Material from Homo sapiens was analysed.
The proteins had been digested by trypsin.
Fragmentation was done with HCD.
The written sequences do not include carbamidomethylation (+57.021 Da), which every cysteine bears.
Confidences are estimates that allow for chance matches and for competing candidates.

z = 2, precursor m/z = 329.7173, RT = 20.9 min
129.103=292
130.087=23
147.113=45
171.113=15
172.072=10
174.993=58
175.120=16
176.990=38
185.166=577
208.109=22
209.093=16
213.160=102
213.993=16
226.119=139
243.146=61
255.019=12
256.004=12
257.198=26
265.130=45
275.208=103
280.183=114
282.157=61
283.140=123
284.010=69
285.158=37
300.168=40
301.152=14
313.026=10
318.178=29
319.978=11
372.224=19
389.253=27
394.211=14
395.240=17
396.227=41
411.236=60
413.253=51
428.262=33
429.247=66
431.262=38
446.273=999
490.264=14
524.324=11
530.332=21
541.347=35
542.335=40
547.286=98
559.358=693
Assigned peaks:
- y1 +K, 147.113
- y2 +K, 275.208
- y3 +N, 389.253
- y4 +G, 446.273
- y5 +L, 559.358
- y5^2, 280.183
- b2 +VL, 213.160
- y1-18, 129.103
- y1-17, 130.087
- y2-18, 257.198
- y3-17, 372.224
- y4-18, 428.262
- y4-17, 429.247
- y5-17, 542.335
- a2, 185.166
- int. LG, 171.113
- int. GN, 172.072
- int. NK, 243.146
- int. LGN, 285.158
- int. GNK, 300.168
- int. LGNK, 413.253
Sequence: VLGNKK
Conf.: 99%
Formula: C29H55N9O8 | Calculated monoisotopic mass: 657.4174 Da | Error: +4.1 ppm | Bond coverage: 5 of 5 | Source protein: Beta-glucuronidase (GUSB, P08236)